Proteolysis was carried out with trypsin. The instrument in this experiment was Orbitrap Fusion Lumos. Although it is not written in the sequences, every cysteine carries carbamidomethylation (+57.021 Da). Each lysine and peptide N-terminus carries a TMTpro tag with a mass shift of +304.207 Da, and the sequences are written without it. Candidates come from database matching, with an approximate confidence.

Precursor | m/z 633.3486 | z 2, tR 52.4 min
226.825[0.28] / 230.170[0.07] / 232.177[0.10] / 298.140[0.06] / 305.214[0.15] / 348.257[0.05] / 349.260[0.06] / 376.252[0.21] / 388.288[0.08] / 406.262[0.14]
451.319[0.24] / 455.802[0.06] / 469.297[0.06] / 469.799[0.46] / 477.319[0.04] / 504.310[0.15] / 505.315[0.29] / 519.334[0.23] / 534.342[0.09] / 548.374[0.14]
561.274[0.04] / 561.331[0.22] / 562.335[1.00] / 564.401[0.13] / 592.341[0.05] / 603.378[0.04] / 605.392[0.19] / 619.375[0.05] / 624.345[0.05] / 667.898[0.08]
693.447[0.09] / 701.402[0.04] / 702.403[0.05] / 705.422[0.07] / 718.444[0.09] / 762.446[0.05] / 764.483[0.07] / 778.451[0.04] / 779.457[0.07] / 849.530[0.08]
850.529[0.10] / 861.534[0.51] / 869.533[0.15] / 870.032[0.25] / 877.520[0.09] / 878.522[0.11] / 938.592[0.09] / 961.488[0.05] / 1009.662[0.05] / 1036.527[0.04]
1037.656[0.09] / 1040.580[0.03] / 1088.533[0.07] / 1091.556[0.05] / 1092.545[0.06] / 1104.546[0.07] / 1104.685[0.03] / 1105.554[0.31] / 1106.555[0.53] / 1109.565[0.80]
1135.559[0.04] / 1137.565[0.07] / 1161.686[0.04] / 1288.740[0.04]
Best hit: TWLGNSAGR
Confidence: 90%
Chemical formula: C49[13C]7H89N15[15N]2O16
Monoisotopic mass: 1264.6849 Da
Error: -1.8 ppm
Precursor neutral mass: 1264.683 Da
What each peak is:
305.214  cleaved tag
406.262  b1
705.422  b3
592.341  b2
624.345  parent-H2O++
762.446  b4
561.274  y6